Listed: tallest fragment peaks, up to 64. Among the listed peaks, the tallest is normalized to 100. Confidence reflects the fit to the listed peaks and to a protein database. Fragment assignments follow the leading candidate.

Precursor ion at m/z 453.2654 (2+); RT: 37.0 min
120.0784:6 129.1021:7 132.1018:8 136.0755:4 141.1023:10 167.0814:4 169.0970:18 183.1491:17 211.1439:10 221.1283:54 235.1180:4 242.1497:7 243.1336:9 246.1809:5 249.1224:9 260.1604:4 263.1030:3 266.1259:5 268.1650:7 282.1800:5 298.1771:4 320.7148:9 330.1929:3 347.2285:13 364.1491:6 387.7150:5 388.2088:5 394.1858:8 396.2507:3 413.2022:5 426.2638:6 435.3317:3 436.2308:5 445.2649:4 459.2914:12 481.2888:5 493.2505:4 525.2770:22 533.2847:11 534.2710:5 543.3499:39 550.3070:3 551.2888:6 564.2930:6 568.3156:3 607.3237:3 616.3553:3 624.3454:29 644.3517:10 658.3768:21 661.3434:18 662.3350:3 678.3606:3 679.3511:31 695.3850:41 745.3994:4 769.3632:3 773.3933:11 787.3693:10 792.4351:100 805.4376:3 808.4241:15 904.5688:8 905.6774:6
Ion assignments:
132.1018,y1 +L
260.1604,y2 +Q
525.2770,y5 +AGH
624.3454,y6 +V
695.3850,y7 +A
792.4351,y8 +P
211.1439,b2 +LP
282.1800,b3 +A
387.7150,b8²⁺
242.1497,y2-H2O
243.1336,y2-NH3
436.2308,y4-H2O
607.3237,y6-NH3
678.3606,y7-NH3
388.2088,y8-NH3²⁺
183.1491,a2
266.1259,int. AGH
268.1650,int. PAV
394.1858,int. AGHQ
533.2847,int. PAVAGH
Leading candidate: LPAVAGHQL
Probability correct: 99%
Intensity explained: 43%
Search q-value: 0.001
Source protein: Zinc finger protein 469 (ZNF469, Q96JG9)
Location: 1967-1975
Stretches of unproven order: A5-H7

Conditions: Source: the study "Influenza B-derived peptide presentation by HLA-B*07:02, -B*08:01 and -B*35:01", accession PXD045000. The sample was taken from Homo sapiens. Experimental condition: strain: C1R.B*07:02; material: B-lymphoblastoid cells; genotype: transfected with HLA-B*07:02; treatment: uninfected; extract: HLA class I peptides immunopurified with W6/32 antibody; fraction: pool 5. Protease digestion: not performed. The mass spectrometer was Q Exactive.